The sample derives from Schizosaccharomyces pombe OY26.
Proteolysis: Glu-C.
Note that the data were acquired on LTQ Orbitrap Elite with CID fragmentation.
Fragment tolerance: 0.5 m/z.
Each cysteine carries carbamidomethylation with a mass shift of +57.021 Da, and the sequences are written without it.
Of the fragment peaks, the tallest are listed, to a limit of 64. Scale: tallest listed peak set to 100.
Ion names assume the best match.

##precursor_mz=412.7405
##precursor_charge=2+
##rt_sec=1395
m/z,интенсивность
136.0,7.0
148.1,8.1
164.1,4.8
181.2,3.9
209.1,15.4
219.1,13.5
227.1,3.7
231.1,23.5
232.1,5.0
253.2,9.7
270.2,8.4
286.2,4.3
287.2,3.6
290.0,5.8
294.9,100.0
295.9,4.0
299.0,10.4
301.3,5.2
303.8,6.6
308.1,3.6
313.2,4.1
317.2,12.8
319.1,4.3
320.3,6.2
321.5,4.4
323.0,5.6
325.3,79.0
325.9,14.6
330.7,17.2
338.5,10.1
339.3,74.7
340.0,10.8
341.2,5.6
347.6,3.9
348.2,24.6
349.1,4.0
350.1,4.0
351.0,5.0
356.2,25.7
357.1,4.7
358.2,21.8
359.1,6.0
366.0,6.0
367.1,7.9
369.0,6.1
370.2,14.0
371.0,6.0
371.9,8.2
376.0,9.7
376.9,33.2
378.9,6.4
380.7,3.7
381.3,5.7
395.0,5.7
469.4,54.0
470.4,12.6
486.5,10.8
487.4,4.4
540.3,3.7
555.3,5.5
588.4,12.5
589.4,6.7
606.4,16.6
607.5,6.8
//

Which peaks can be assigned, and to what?
148.1 (y1 +E) | 219.1 (y2 +A) | 356.2 (y3 +H) | 555.3 (y5 +AK) | 270.2 (b2 +LR) | 469.4 (b4 +AK) | 606.4 (b5 +H) | 339.3 (b6 2+ +A) | 253.2 (b2-NH3) | 588.4 (b5-H2O) | 313.2 (a3) | 357.1 (y3 iso1) | 470.4 (b4 iso1) | 607.5 (b5 iso1)

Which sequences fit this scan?
LRAKHAE
Posterior probability: 99%